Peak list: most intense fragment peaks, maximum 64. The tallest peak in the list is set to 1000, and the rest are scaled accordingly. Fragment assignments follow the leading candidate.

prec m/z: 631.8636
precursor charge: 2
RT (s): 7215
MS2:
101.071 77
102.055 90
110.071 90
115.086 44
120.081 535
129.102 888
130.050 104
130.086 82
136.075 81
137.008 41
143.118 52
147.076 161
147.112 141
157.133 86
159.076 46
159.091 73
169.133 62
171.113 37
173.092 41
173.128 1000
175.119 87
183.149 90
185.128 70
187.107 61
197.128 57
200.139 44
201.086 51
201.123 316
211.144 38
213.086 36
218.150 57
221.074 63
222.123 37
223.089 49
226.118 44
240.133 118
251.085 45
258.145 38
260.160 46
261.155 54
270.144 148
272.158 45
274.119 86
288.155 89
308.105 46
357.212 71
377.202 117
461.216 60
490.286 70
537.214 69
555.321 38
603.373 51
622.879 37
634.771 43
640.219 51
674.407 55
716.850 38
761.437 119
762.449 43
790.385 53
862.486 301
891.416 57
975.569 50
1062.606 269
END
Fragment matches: immonium E 102.055; y1-18 129.102; y1-17 130.086; y1 147.112; internal AL-28 157.133; internal SA 159.076; a2 173.128; internal AL 185.128; b2 201.123; y2-18 258.145; a3 260.160; b3-18 270.144; internal SAL 272.158; b3 288.155; y3 377.202; y4 490.286; y5 603.373; y6 674.407; y7 761.437; y8 862.486; y9 975.569; y10 1062.606
Possible peptides:
1. SISLTSALLTEK - 50%
2. SISITSALLTEK - 50%

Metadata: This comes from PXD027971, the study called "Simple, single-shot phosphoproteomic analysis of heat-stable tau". The study's record names Macaca mulatta and Rattus norvegicus. Sample details: material: dorsolateral prefrontal cortex; time: 25.3 years of age; age group: aged; extract: heat-stable fraction, total lysate (unenriched). Enzymatic digestion was performed using trypsin. Instrument = Q Exactive.